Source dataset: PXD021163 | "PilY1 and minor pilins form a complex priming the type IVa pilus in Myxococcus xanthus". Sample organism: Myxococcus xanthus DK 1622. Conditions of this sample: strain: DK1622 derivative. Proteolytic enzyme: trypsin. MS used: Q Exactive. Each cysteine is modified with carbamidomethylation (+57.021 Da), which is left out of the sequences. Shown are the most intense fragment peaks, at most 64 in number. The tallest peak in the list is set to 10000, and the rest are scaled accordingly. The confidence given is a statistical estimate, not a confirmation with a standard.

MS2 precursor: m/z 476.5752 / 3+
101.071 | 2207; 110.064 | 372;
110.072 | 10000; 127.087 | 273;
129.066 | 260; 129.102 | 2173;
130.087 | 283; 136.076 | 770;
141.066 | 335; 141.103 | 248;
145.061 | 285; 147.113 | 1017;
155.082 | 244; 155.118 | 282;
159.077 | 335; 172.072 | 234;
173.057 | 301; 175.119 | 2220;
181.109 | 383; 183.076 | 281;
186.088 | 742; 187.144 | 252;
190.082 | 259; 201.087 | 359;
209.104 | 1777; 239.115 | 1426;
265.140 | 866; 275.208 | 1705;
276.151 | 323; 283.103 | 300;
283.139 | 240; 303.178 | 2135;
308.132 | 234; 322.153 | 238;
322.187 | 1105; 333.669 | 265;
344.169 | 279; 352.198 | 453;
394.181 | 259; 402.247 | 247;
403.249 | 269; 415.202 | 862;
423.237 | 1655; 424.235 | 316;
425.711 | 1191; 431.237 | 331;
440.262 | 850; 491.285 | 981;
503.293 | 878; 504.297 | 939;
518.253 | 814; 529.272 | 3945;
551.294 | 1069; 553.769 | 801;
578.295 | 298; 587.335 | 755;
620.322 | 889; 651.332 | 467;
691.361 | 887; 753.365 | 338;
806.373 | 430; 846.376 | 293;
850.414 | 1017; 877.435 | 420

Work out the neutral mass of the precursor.
1426.704 Da, the result of (m/z minus 1.00728) times 3.

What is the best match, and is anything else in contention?
IAHAGGAPSHPEQR
ID confidence: secure, 99%

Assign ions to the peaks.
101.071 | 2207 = imm. Q; 110.064 | 372 = unassigned;
110.072 | 10000 = imm. H; 127.087 | 273 = unassigned;
129.066 | 260 = int(AG); 129.102 | 2173 = unassigned;
130.087 | 283 = unassigned; 136.076 | 770 = unassigned;
141.066 | 335 = unassigned; 141.103 | 248 = unassigned;
145.061 | 285 = unassigned; 147.113 | 1017 = unassigned;
155.082 | 244 = unassigned; 155.118 | 282 = unassigned;
159.077 | 335 = unassigned; 172.072 | 234 = unassigned;
173.057 | 301 = unassigned; 175.119 | 2220 = y1;
181.109 | 383 = int(AH-CO); 183.076 | 281 = unassigned;
186.088 | 742 = int(AGG); 187.144 | 252 = unassigned;
190.082 | 259 = unassigned; 201.087 | 359 = unassigned;
209.104 | 1777 = int(AH); 239.115 | 1426 = unassigned;
265.140 | 866 = y4++; 275.208 | 1705 = unassigned;
276.151 | 323 = unassigned; 283.103 | 300 = unassigned;
283.139 | 240 = int(GGAP); 303.178 | 2135 = y2;
308.132 | 234 = unassigned; 322.153 | 238 = int(PSH);
322.187 | 1105 = b3; 333.669 | 265 = y5++;
344.169 | 279 = unassigned; 352.198 | 453 = unassigned;
394.181 | 259 = unassigned; 402.247 | 247 = unassigned;
403.249 | 269 = unassigned; 415.202 | 862 = y12+++;
423.237 | 1655 = unassigned; 424.235 | 316 = unassigned;
425.711 | 1191 = y7++; 431.237 | 331 = unassigned;
440.262 | 850 = unassigned; 491.285 | 981 = unassigned;
503.293 | 878 = unassigned; 504.297 | 939 = unassigned;
518.253 | 814 = y10++; 529.272 | 3945 = y4;
551.294 | 1069 = unassigned; 553.769 | 801 = y11++;
578.295 | 298 = unassigned; 587.335 | 755 = unassigned;
620.322 | 889 = unassigned; 651.332 | 467 = unassigned;
691.361 | 887 = unassigned; 753.365 | 338 = y6;
806.373 | 430 = unassigned; 846.376 | 293 = unassigned;
850.414 | 1017 = y7; 877.435 | 420 = unassigned
Apparently also in the isolation window: HTIAQANAETDKK, 3+, precursor 476.25. Ions: y1 147.113, b2 239.115, y2 275.208, b3 352.198, b4 423.237, y4 491.285, b5 551.294, y5 620.322, y6 691.361